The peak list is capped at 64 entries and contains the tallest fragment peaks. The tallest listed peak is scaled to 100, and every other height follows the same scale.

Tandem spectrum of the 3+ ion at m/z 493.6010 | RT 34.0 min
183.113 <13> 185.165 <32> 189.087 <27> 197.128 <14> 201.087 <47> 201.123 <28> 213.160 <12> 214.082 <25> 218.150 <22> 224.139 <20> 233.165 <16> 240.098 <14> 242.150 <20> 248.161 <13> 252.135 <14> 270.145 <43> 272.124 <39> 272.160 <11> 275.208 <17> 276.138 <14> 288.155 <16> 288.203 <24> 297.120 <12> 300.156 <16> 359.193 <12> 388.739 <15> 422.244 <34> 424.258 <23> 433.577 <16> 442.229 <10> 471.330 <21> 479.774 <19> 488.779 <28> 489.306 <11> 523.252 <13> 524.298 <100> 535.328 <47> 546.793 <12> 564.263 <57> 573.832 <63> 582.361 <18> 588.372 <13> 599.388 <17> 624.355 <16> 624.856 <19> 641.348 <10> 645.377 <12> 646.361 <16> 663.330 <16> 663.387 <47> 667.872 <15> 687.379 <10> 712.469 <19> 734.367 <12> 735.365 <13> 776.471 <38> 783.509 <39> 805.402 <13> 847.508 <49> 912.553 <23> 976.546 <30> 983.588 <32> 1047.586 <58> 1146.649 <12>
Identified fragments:
* 275.208 = y(2)
* 422.244 = y(3)
* 535.328 = y(4)
* 663.387 = y(5)
* 776.471 = y(6)
* 388.739 = y(6)++
* 847.508 = y(7)
* 424.258 = y(7)++
* 976.546 = y(8)
* 488.779 = y(8)++
* 1047.586 = y(9)
* 524.298 = y(9)++
* 1146.649 = y(10)
* 573.832 = y(10)++
* 624.355 = y(11)++
* 667.872 = y(12)++
* 471.330 = y(4)-CH4SO
* 599.388 = y(5)-CH4SO
* 646.361 = y(5)-NH3
* 712.469 = y(6)-CH4SO
* 783.509 = y(7)-CH4SO
* 912.553 = y(8)-CH4SO
* 479.774 = y(8)-H2O++
* 983.588 = y(9)-CH4SO
* 214.082 = b(3)-H2O
* 183.113 = int(TV-H2O)
* 189.087 = int(ST)
* 201.087 = int(AE)
* 201.123 = int(TV)
* 242.150 = int(LQ)
* 270.145 = int(STV-H2O)
* 272.124 = int(AEA)
* 272.160 = int(TVA)
* 276.138 = int(M(ox)K)
* 288.155 = int(STV)
* 300.156 = int(VAE)
* 359.193 = int(STVA)
* 442.229 = int(EALQ)
* 624.856 = y(11)++ iso1
Leading candidate: GSSTVAEALQLM(ox)KK, probability 99%
PTMs: oxidation on M12
Formula: C62H111N17O22S
Precursor mass error: +0.1 ppm
Intensity explained: 73%
Bond coverage: 11 of 13
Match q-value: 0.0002
Observed mass: 1477.781 Da

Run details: In terms of species, the sample is from Chlorobaculum tepidum TLS. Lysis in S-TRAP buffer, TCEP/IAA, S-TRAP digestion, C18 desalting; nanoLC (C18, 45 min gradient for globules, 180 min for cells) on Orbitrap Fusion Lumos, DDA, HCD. The sample: material: extracellular sulfur globules; time: 40 hours post incubation. The digesting enzyme was trypsin. Fragmented using HCD.